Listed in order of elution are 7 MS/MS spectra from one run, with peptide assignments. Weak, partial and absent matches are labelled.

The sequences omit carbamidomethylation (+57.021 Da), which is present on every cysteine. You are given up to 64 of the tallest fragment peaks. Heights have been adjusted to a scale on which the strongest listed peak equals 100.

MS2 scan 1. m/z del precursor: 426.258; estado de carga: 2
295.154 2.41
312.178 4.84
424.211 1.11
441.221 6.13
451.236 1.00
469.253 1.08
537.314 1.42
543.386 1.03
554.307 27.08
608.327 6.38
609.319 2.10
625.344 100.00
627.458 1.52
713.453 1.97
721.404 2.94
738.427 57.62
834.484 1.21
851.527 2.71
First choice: ILALEHR
Conf.: 50%
Could also be: LLALEHR - 50%
The I/L forms fit the peaks equally well.
Observed mass: 850.501 Da
Ion assignments under the best match: y2-17 295.154; y2 312.178; y3 441.221; y4 554.307; y5 625.344; y6-17 721.404; y6 738.427

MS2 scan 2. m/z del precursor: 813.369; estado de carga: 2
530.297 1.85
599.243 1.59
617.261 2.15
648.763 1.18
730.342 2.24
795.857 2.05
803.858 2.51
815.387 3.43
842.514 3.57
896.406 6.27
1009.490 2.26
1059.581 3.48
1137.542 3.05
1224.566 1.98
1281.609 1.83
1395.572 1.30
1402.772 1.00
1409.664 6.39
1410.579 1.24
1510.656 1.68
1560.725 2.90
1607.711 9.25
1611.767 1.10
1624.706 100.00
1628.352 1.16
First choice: TDQGSQIDETQFEK
Conf.: 90%
Theoretical neutral mass: 1624.7217 Da
Cleavages seen: 5 of 13
Observed mass: 1624.723 Da
Ion assignments: b6-18 599.243; b6 617.261; b7 730.342; y7 896.406; y8 1009.490; y9 1137.542; y11 1281.609; y12 1409.664

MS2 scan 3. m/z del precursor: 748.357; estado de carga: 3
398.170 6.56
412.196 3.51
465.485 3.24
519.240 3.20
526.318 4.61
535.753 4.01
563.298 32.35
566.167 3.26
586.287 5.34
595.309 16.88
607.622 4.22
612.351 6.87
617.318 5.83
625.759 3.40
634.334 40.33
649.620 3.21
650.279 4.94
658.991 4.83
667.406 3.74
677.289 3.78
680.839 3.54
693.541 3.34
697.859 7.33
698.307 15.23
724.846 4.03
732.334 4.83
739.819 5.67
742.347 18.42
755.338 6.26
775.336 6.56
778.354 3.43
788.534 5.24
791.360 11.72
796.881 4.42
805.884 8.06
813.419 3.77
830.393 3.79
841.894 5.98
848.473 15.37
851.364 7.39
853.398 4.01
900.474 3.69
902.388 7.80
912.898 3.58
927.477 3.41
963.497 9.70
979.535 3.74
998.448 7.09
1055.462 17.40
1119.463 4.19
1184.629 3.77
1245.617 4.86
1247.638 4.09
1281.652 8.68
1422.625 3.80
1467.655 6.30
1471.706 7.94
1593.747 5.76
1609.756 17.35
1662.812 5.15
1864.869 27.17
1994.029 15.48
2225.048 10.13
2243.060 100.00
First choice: SYKPGSCAFGPQDTLAPYQR
Conf.: 90%
Theoretical neutral mass: 2242.0477 Da
Cleavages seen: 8 of 19
Organism: Phytophthora nicotianae
Observed mass: 2242.049 Da
Ion assignments: GPQD internal 398.170; b10-18^2 519.240; y4 563.298; y10-17^2 586.287; y5-17 617.318; y5 634.334; b13^2 698.307; b14-18^2 739.819; precursor-18^3 742.347; y7 848.473; b8 851.364; y8 963.497; b9 998.448; b10 1055.462; y11 1245.617; b15 1609.756; y17 1864.869; precursor 2243.060

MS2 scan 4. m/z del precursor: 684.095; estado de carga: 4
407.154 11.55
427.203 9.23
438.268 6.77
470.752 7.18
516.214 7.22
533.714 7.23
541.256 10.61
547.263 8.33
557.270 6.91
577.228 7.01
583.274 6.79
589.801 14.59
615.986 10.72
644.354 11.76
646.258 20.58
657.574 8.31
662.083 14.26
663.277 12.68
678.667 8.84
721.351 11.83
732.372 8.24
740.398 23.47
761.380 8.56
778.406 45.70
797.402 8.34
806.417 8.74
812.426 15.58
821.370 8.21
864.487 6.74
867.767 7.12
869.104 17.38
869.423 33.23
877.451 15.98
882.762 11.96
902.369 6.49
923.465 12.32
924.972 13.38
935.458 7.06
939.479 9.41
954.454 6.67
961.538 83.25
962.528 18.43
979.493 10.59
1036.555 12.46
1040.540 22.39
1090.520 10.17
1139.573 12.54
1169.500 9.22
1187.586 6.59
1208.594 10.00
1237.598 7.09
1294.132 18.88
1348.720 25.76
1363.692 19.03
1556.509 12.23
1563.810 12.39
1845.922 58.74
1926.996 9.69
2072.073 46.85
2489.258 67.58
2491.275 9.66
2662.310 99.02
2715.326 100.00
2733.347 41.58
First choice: AGDGTNFPKPGQTVSVHYVGTLTDGSK
Conf.: 90%
Theoretical neutral mass: 2732.3406 Da
Cleavages seen: 11 of 26
Organism: Phytophthora nicotianae
Observed mass: 2732.351 Da
Ion assignments: b6 516.214; y18^3 615.986; b7-17 646.258; b7 663.277; y8-17 761.380; y8 778.406; y25^3 869.104; y9 877.451; y18^2 923.465; y10 1040.540; y23-17^2 1208.594; b26^2 1294.132; y13 1363.692; y15 1563.810; y18 1845.922; y26 2662.310; precursor 2733.347

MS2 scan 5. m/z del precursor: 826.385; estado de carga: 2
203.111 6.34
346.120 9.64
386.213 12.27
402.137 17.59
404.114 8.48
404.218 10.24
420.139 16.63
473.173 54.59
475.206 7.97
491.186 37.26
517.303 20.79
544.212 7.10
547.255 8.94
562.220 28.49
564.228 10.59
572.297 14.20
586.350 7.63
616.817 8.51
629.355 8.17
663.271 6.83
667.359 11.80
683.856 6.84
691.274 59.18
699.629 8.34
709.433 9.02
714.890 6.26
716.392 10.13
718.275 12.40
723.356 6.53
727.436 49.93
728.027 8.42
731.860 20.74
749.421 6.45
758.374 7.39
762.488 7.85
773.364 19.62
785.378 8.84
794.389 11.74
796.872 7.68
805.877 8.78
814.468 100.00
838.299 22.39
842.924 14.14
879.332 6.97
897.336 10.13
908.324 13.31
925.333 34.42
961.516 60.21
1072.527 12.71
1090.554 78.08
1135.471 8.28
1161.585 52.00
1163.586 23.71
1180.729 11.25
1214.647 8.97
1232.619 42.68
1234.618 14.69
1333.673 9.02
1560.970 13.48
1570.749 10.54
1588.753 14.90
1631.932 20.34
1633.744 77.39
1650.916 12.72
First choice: [+42.0106]-M[+15.9949]ETAAEM[+15.9949]SPILQEK
Conf.: 99%
Theoretical neutral mass: 1650.7481 Da
Cleavages seen: 10 of 13
Organism: Phytophthora nicotianae
Observed mass: 1650.755 Da
Ion assignments: y3-18 386.213; b3-18 402.137; y3 404.218; b3 420.139; b4-18 473.173; b4 491.186; y4 517.303; b5-18 544.212; b5 562.220; y10-18^2 572.297; y11^2 616.817; a6 663.271; b6 691.274; y6-18 709.433; y13-17^2 723.356; y6 727.436; y13^2 731.860; precursor-64^2 794.389; y7 814.468; b7 838.299; a8 897.336; b8 925.333; y8 961.516; y9-18 1072.527; y9 1090.554; b10 1135.471; y10 1161.585; y11 1232.619; y12 1333.673

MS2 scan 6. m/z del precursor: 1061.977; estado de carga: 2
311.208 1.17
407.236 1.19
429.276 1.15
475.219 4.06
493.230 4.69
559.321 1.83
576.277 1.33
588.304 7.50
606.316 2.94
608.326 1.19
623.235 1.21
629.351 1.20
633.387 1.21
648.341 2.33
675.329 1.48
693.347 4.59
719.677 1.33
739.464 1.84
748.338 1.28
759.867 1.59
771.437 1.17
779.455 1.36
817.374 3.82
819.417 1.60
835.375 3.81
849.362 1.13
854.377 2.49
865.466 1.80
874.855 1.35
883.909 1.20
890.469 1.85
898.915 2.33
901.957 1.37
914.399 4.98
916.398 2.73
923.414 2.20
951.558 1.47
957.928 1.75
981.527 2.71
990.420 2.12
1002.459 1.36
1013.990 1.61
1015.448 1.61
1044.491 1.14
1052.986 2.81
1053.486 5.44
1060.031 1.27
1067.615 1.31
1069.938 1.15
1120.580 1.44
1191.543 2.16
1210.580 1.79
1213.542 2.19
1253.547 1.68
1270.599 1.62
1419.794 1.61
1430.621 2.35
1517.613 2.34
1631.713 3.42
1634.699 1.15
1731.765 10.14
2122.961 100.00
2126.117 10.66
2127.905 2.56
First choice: DYLTLSCGPTTGDGDYLM[+15.9949]K
Conf.: 90%
Theoretical neutral mass: 2121.9235 Da
Cleavages seen: 8 of 18
Observed mass: 2121.939 Da
Ion assignments: y3 407.236; b4-18 475.219; b4 493.230; b5-18 588.304; b5 606.316; b6-18 675.329; b6 693.347; b7-18 835.375; y8 914.399; y9 1015.448; b11-18 1191.543; y11 1213.542; y12-17 1253.547; y13 1430.621; y14 1517.613; y16 1731.765

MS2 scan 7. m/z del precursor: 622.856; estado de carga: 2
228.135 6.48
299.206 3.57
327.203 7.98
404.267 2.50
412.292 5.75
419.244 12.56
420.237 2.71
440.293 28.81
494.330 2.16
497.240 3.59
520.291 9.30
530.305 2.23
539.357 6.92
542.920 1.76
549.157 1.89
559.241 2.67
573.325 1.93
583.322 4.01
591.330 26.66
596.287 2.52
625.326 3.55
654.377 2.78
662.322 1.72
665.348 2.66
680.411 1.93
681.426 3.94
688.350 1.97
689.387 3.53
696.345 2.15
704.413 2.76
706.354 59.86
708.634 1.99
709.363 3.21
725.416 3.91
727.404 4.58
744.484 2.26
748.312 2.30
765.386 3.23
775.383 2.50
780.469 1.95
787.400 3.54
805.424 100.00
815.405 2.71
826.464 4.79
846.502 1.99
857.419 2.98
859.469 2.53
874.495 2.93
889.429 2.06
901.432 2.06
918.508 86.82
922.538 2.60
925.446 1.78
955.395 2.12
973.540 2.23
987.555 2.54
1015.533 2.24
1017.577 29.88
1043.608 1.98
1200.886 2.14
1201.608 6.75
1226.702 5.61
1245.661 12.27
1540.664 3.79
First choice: GAVVLVDATPFR
Conf.: 99%
Theoretical neutral mass: 1243.6925 Da
Cleavages seen: 7 of 11
Observed mass: 1243.697 Da
Ion assignments: b3 228.135; b4 327.203; a5 412.292; y3 419.244; b5 440.293; y4 520.291; b6 539.357; y5-18 573.325; y5 591.330; b7 654.377; y6-18 688.350; y6 706.354; b8 725.416; y7-18 787.400; y7 805.424; b9 826.464; y8 918.508; y9 1017.577

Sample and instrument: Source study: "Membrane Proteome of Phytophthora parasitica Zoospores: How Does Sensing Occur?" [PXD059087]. Organism of origin: Phytophthora nicotianae. Digestion protease: trypsin. Measurements were performed with timsTOF Pro as the instrument.